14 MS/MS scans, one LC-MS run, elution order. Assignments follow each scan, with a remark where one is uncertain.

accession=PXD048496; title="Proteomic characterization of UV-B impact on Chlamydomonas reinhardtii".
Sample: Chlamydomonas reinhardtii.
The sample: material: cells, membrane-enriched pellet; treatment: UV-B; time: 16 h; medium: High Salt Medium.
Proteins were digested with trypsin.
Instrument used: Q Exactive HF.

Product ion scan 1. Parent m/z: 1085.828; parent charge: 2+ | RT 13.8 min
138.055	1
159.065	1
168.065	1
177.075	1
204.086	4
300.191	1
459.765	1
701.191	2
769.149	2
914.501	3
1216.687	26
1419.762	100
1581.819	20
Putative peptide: none found

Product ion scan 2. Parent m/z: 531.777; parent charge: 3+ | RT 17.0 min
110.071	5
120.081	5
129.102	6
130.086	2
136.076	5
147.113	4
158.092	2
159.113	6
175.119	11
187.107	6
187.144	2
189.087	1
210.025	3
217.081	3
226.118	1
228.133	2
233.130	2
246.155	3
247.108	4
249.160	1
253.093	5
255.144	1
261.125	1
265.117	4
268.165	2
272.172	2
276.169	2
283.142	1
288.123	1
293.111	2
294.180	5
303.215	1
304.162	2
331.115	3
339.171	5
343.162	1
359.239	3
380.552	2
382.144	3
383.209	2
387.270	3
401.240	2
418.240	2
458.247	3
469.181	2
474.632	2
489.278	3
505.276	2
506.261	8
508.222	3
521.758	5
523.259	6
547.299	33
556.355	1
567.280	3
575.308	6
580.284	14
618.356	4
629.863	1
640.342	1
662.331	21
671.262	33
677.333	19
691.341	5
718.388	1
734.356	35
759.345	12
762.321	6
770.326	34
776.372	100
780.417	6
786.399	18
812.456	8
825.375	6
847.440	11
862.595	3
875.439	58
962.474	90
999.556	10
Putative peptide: unknown

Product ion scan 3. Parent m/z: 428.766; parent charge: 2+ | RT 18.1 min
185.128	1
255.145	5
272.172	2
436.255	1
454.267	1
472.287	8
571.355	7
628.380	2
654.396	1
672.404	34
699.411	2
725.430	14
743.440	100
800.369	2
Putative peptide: LATAKPGAK
Estimated confidence: fair, 80%
Peak identities: 185.128 b(2); 571.355 y(6); 654.396 y(7)-H2O; 672.404 y(7); 725.430 y(8)-H2O; 743.440 y(8)

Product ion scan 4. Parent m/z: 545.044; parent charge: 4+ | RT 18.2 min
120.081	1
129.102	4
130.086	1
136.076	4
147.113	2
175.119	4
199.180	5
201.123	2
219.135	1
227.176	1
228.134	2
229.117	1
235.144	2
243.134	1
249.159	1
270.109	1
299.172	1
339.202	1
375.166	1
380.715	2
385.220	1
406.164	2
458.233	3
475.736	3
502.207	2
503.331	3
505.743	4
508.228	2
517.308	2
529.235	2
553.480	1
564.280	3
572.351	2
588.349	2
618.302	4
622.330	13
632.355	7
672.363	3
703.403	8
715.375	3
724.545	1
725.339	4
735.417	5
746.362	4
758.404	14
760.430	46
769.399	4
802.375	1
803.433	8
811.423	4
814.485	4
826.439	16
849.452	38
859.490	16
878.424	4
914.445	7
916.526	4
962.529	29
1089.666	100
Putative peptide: LIYSHNLTSTSTVGAEVTRK
Estimated confidence: good, 90%
Intensity explained: 23%
Peak identities: 129.102 y(1)-H2O; 130.086 y(1)-NH3; 136.076 Y immonium; 147.113 y(1); 199.180 a(2); 227.176 b(2); 228.134 internal-VGA; 235.144 y(6)(3+); 380.715 y(7)(2+); 502.207 internal-YSHN; 503.331 y(4); 703.403 y(6); 760.430 y(7); 859.490 y(8)
Likely interfering peptide: KLNLGVGAYR [z=2] - 175.119 y(1); 622.330 y(6); 735.417 y(7); 849.452 y(8); 916.526 b(9)

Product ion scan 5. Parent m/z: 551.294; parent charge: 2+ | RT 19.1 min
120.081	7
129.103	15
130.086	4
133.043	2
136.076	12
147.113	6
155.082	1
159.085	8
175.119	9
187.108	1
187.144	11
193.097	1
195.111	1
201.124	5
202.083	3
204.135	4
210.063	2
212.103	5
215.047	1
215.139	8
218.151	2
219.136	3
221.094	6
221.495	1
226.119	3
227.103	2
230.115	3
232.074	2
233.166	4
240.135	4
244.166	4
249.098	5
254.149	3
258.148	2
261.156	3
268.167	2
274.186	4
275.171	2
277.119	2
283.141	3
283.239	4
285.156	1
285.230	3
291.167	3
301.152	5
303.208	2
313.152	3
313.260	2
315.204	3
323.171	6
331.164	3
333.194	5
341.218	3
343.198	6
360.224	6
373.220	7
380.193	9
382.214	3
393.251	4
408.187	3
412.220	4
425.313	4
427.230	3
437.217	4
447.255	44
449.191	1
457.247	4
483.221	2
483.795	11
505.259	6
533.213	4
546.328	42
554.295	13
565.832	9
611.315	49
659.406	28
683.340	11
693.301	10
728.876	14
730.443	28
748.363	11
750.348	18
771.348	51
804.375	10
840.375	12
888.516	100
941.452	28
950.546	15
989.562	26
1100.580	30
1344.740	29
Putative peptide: LSGAQPGRMGK
Estimated confidence: tentative, 50%
Peak identities: 129.103 y(1)-H2O; 130.086 y(1)-NH3; 147.113 y(1); 187.108 y(2)-NH3; 201.124 b(2); 204.135 y(2); 240.135 b(3)-H2O; 258.148 b(3); 457.247 b(5); 554.295 b(6); 611.315 b(7)

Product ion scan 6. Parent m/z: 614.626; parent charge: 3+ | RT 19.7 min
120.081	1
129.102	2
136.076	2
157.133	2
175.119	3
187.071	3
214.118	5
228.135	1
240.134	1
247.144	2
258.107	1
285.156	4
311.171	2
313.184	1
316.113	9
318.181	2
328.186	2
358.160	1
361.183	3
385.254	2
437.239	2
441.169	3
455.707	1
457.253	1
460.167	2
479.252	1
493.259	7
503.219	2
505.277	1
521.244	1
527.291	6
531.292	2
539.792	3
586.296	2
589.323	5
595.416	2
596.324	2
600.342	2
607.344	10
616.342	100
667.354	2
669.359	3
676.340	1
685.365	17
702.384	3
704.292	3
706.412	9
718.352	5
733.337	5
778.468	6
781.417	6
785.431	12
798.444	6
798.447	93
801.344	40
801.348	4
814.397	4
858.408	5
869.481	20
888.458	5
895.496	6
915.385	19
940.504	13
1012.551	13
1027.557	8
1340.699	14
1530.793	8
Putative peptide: AIQESDIGINPNNDGER
Estimated confidence: good, 90%
Intensity explained: 7%
Peak identities: 157.133 a(2); 175.119 y(1); 313.184 b(3); 361.183 y(3); 704.292 y(6); 801.348 y(7); 814.397 b(8); 915.385 y(8)
Likely interfering peptide: ADELPTTNPIR [z=2] - 187.071 b(2); 316.113 b(3); 385.254 y(3); 600.342 y(5); 798.447 y(7)

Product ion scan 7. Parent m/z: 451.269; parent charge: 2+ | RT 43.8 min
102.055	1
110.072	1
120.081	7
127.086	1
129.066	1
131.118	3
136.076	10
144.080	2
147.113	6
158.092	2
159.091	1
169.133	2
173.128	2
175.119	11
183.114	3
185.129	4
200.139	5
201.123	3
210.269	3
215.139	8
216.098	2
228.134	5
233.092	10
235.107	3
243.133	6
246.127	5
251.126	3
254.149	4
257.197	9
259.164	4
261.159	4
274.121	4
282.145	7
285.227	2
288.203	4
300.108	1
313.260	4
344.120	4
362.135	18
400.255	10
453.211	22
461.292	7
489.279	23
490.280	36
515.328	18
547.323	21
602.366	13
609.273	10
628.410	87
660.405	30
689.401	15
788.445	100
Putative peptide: IC(cam)LNILR
Estimated confidence: good, 85%
Intensity explained: 42%
Peak identities: 158.092 y(1)-NH3; 175.119 y(1); 200.139 internal-LN-CO; 228.134 internal-LN; 246.127 a(2); 274.121 b(2); 288.203 y(2); 515.328 y(4); 628.410 y(5); 788.445 y(6)

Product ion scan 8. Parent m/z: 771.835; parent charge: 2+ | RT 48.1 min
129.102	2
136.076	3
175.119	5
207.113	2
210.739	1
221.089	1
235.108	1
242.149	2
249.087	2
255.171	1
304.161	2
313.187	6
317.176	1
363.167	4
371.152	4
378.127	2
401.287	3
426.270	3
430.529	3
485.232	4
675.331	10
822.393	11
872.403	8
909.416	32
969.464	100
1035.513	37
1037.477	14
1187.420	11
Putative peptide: unknown

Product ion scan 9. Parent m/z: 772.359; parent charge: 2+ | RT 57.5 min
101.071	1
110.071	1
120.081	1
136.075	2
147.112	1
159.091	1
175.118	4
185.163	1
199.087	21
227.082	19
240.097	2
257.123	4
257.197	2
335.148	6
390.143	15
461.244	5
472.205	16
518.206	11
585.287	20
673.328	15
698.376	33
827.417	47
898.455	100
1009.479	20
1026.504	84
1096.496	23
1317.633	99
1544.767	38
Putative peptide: unassigned

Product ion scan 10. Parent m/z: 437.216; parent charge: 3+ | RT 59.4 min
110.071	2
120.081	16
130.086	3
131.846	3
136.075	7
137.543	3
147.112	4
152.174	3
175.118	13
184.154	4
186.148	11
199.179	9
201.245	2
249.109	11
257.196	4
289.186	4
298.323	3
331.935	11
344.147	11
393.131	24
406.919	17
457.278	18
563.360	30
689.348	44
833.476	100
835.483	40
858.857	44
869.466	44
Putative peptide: no peptide assigned

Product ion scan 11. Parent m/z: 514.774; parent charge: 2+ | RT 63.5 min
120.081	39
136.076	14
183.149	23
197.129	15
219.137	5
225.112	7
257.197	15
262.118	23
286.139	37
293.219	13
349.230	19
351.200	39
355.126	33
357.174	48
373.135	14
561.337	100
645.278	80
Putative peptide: (pyro)-QGEGLPLFGK
Estimated confidence: tentative, 60%
Peak identities: 120.081 F immonium; 351.200 y(3); 355.126 b(4); 357.174 internal-GEGL; 561.337 y(5)

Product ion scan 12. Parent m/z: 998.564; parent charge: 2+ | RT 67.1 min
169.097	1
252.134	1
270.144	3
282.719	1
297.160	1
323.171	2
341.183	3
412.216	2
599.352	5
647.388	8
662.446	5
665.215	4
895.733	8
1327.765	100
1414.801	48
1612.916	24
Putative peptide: AVPATAASPLTGALQPVYIR
Estimated confidence: tentative, 60%
Peak identities: 169.097 internal-PA; 252.134 internal-PAT-H2O; 270.144 internal-PAT; 341.183 internal-PATA; 412.216 internal-PATAA; 647.388 y(5); 1327.765 y(12); 1414.801 y(13)

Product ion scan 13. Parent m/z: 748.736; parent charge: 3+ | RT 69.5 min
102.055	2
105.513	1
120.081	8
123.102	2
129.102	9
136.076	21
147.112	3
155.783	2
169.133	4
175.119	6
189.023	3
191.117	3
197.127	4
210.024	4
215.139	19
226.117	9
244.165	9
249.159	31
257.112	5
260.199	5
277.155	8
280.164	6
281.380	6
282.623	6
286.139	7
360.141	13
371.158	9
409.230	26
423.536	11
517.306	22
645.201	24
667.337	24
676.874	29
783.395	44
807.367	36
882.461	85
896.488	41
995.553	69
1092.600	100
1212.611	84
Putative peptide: YLTEEIFKQPVIVYNYPK
Estimated confidence: good, 90%
Intensity explained: 49%
Peak identities: 102.055 E immonium; 120.081 F immonium; 129.102 y(1)-H2O; 136.076 Y immonium; 147.112 y(1); 169.133 internal-PV-CO; 197.127 internal-PV; 215.139 internal-LT; 226.117 internal-QP; 244.165 y(2); 249.159 a(2); 277.155 b(2); 360.141 internal-TEE; 783.395 y(6); 896.488 y(7); 995.553 y(8); 1092.600 y(9)

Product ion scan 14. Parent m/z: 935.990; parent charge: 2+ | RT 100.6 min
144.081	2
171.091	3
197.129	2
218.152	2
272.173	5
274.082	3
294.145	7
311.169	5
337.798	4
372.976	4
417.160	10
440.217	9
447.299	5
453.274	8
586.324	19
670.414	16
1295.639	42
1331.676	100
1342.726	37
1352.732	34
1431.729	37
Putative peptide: no reliable match